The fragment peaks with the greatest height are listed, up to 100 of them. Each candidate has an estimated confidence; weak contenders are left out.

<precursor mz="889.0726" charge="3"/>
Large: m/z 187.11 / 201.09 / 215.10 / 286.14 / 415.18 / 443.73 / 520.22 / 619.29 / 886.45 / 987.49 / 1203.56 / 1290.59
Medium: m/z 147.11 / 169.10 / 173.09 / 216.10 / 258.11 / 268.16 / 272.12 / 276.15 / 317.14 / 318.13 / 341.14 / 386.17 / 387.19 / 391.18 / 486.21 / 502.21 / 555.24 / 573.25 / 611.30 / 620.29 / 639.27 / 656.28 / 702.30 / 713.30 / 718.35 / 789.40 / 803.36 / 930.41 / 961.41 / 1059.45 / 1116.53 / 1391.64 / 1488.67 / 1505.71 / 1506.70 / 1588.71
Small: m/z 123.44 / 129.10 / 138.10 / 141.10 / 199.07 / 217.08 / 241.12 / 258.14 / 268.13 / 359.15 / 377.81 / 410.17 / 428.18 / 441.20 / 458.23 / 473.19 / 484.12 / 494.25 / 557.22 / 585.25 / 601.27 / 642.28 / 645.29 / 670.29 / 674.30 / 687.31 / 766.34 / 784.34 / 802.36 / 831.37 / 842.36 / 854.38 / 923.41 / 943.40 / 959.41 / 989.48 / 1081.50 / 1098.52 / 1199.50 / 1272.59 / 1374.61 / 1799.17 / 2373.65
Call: DVAEASTGAQETNTSSETPAVVEDEK
Reliability: firm, 99%
Modified residues: none; Calculated mass: 2664.1886 Da; Explained intensity: 83%; Protein: Tetratricopeptide SHNi-TPR domain-containing protein (nasp-2, O17687); Organism: Caenorhabditis elegans; Order taken from the database: D1-V2, G8-A9, T12-N13
Peak labels:
- y(1), 147.11
- y(2), 276.15
- y(3), 391.18
- y(4), 520.22
- y(5), 619.29
- y(6), 718.35
- y(7), 789.40
- y(8), 886.45
- y(8)(2+), 443.73
- y(9), 987.49
- y(9)(2+), 494.25
- y(10), 1116.53
- y(11), 1203.56
- y(12), 1290.59
- y(13), 1391.64
- b(2), 215.10
- b(3), 286.14
- b(4), 415.18
- b(5), 486.21
- b(6), 573.25
- b(7), 674.30
- b(9), 802.36
- b(10), 930.41
- b(11), 1059.45
- y(1)-H2O, 129.10
- y(4)-H2O, 502.21
- y(10)-H2O, 1098.52
- y(12)-H2O, 1272.59
- y(13)-NH3, 1374.61
- y(13)-H2O(2+), 687.31
- y(14)-NH3, 1488.67
- y(15)-H2O, 1588.71
- y(17)-H2O(2+), 923.41
- b(3)-H2O, 268.13
- b(6)-H2O, 555.24
- b(7)-H2O, 656.28
- b(8)-H2O, 713.30
- b(9)-H2O, 784.34
- a(2), 187.11
- a(3), 258.14
- a(5), 458.23
- int PA-CO, 141.10
- int PA, 169.10
- int AE-CO, 173.09
- int SE-H2O, 199.07
- int AE, 201.09
- int SE, 217.08
- int QE, 258.11
- int PAV, 268.16
- int AEA, 272.12
- int TNT, 317.14
- int SET, 318.13
- int QET-H2O, 341.14
- int QET, 359.15
- int QETN, 473.19
- int PAVVED, 611.30

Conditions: Biological source: Caenorhabditis elegans. Experimental condition: material: embryos; treatment: heat stress (26 °C); extract: GFP-Trap immunoprecipitation. The proteins had been digested by trypsin. Spectra were acquired by HCD fragmentation; the instrument was Orbitrap Exploris 480.